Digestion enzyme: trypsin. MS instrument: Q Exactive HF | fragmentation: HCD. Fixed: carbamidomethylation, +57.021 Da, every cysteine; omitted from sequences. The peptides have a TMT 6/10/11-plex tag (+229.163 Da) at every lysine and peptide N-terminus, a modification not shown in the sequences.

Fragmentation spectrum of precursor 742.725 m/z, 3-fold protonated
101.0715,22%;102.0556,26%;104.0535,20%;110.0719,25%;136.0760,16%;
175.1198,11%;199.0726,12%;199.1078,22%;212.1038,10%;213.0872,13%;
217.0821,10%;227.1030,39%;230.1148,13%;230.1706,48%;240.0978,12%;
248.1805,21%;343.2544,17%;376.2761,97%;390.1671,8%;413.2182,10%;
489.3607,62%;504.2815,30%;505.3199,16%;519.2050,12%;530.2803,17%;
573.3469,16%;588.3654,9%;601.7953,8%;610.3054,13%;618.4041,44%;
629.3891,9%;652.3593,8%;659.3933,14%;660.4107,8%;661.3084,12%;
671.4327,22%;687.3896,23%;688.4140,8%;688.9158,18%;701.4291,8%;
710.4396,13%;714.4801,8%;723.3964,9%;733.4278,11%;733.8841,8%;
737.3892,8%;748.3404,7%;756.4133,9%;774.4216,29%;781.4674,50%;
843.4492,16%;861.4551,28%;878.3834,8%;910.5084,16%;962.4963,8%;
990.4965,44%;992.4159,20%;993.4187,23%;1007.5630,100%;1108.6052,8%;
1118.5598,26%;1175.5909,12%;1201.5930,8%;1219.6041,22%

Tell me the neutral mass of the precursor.
2225.153 Da [(m/z − 1.00728) × 3].

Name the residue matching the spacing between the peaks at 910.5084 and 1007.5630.
Gap: 97.0546 | Match: proline (P) | Residue mass: 97.0528

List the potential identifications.
ITENSSEQTPEYELK
Estimated confidence: 99%

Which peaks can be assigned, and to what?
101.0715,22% imm Q;102.0556,26% imm E;104.0535,20% ?;110.0719,25% ?;136.0760,16% imm Y;
175.1198,11% ?;199.0726,12% int. SE-H2O;199.1078,22% int. TP;212.1038,10% int. QT-H2O;213.0872,13% ?;
217.0821,10% int. SE;227.1030,39% int. PE;230.1148,13% int. QT;230.1706,48% intact tag;240.0978,12% ?;
248.1805,21% ?;343.2544,17% b1;376.2761,97% y1;390.1671,8% int. PEY;413.2182,10% ?;
489.3607,62% y2;504.2815,30% y6++;505.3199,16% ?;519.2050,12% ?;530.2803,17% ?;
573.3469,16% b3;588.3654,9% ?;601.7953,8% ?;610.3054,13% ?;618.4041,44% y3;
629.3891,9% ?;652.3593,8% ?;659.3933,14% a4;660.4107,8% ?;661.3084,12% ?;
671.4327,22% ?;687.3896,23% b4;688.4140,8% ?;688.9158,18% ?;701.4291,8% ?;
710.4396,13% ?;714.4801,8% ?;723.3964,9% ?;733.4278,11% ?;733.8841,8% ?;
737.3892,8% ?;748.3404,7% ?;756.4133,9% b5-H2O;774.4216,29% b5;781.4674,50% y4;
843.4492,16% b6-H2O;861.4551,28% b6;878.3834,8% ?;910.5084,16% y5;962.4963,8% a7;
990.4965,44% b7;992.4159,20% ?;993.4187,23% ?;1007.5630,100% y6;1108.6052,8% y7;
1118.5598,26% b8;1175.5909,12% ?;1201.5930,8% b9-H2O;1219.6041,22% b9
Probably mixed in: NADMSEDMQQDAVDCATQAM[+15.9949]EK, 4+, precursor 741.33. Ions: 505.3199 y2, 530.2803 b3, 652.3593 y3, 723.3964 y4, 992.4159 b7